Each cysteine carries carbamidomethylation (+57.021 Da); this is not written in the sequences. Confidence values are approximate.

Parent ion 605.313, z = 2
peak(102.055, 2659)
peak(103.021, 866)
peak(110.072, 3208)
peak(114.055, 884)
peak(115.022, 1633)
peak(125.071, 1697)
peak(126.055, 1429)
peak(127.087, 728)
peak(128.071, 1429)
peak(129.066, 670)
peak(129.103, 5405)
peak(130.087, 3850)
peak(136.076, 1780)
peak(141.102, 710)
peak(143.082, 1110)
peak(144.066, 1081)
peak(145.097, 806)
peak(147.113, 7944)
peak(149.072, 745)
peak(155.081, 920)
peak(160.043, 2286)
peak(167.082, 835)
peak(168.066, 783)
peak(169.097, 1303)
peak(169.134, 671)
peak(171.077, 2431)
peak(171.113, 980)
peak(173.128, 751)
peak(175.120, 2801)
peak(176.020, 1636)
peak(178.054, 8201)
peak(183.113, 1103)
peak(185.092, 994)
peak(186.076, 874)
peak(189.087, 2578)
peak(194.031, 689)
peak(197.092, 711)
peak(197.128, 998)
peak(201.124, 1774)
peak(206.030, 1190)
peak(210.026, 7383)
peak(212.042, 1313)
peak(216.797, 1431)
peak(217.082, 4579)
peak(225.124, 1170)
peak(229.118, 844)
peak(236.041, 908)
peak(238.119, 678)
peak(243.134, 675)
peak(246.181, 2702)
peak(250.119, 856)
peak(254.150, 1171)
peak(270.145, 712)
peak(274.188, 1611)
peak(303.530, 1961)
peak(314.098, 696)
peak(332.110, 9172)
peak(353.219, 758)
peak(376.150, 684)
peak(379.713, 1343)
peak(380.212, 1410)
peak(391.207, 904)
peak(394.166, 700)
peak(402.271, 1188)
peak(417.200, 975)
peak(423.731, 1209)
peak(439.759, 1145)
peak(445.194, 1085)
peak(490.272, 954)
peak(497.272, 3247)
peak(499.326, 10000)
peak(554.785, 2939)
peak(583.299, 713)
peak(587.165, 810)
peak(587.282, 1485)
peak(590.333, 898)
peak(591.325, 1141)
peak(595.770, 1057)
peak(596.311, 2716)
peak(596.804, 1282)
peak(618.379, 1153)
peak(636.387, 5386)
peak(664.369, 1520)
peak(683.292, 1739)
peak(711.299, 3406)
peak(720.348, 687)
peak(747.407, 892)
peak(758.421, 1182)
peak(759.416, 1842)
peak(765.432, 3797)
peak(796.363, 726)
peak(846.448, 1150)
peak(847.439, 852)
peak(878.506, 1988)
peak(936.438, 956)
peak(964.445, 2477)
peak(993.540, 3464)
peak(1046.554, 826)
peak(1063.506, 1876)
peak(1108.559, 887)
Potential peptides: {"TDDLEHPGVVK": "65%", "TDDIEHPGVVK": "30%"}
Leucine and isoleucine cannot be told apart here.
Precursor neutral mass: 1208.611 Da
Fragment assignments for the first candidate:
- immonium E, 102.055
- immonium H, 110.072
- internal PG-CO, 127.087
- y1-H2O, 129.103
- y1-NH3, 130.087
- y1, 147.113
- internal PG, 155.081
- a2, 189.087
- internal DL-CO, 201.124
- b2, 217.082
- internal LE-H2O, 225.124
- internal DL, 229.118
- internal LE, 243.134
- y2, 246.181
- internal PGV, 254.150
- b3-H2O, 314.098
- b3, 332.110
- internal PGVV, 353.219
- internal HPGV, 391.207
- y4, 402.271
- a4, 417.200
- y8++, 439.759
- b4, 445.194
- y9++, 497.272
- y5, 499.326
- y10++, 554.785
- precursor-H2O++, 596.311
- precursor-NH3++, 596.804
- y6, 636.387
- b6, 711.299
- y7-H2O, 747.407
- y7, 765.432
- y8, 878.506
- a9, 936.438
- b9, 964.445
- y9, 993.540
- b10, 1063.506
- y10, 1108.559

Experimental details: Biological source: Cohnella sp. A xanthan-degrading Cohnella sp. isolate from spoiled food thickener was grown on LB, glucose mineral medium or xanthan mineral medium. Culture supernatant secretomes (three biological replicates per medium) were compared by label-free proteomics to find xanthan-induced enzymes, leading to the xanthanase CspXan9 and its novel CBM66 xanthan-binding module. Conditions of this sample: strain: 56 VKM B-36720; genome: JAZDQE000000000; material: culture supernatant (secretome); extract: in-gel tryptic digest. Protease: trypsin. Instrument = Q Exactive HF; fragmentation = HCD.